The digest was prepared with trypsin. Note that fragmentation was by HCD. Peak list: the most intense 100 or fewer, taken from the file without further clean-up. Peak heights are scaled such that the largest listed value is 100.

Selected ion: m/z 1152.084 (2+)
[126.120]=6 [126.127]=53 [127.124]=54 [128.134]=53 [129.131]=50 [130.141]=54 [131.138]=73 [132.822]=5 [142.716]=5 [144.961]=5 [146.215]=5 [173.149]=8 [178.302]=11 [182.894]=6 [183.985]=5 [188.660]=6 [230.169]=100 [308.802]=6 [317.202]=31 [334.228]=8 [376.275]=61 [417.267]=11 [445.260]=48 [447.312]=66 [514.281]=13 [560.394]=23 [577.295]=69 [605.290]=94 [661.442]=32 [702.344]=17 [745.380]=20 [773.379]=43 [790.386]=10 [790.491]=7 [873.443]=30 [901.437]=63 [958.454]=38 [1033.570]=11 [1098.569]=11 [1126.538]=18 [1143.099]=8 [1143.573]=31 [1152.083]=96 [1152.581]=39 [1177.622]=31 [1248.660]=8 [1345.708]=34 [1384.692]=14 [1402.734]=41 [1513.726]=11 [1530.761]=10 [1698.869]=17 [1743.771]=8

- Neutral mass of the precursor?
  Mass (neutral) 2302.153 Da, computed as (m/z − 1.00728) × 2.

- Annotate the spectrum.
  126.12 -> reporter ion, 126.13 -> reporter ion, 127.12 -> reporter ion, 128.13 -> reporter ion, 129.13 -> reporter ion, 130.14 -> reporter ion, 131.14 -> reporter ion, 230.17 -> intact tag, 317.20 -> b1, 376.28 -> y1, 417.27 -> a2, 445.26 -> b2, 447.31 -> y2, 560.39 -> y3, 577.30 -> a3, 605.29 -> b3, 661.44 -> y4, 702.34 -> b4, 745.38 -> a5, 773.38 -> b5, 790.49 -> y5, 873.44 -> a6, 901.44 -> b6, 958.45 -> b7, 1033.57 -> y7, 1126.54 -> b9, 1143.57 -> parent-NH3^2, 1152.08 -> parent^2, 1152.58 -> parent^2+i, 1177.62 -> y9, 1248.66 -> y10, 1345.71 -> y11, 1402.73 -> y12, 1698.87 -> y15, 1743.77 -> b15

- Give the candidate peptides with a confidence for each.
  {"(tmt)-SQC(cam)PAQGPAGSNEETIAK(tmt)": "99%"}

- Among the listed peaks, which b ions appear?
  b1, b2, b3, b4, b5, b6, b7, b9 and b15.

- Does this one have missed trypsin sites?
  No.

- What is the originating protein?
  NAC-alpha domain-containing protein 1 (Nacad, Q5SWP3, Mus musculus), residues 1333 to 1350.

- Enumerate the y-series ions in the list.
  y1, y2, y3, y4, y5, y7, y9, y10, y11, y12 and y15.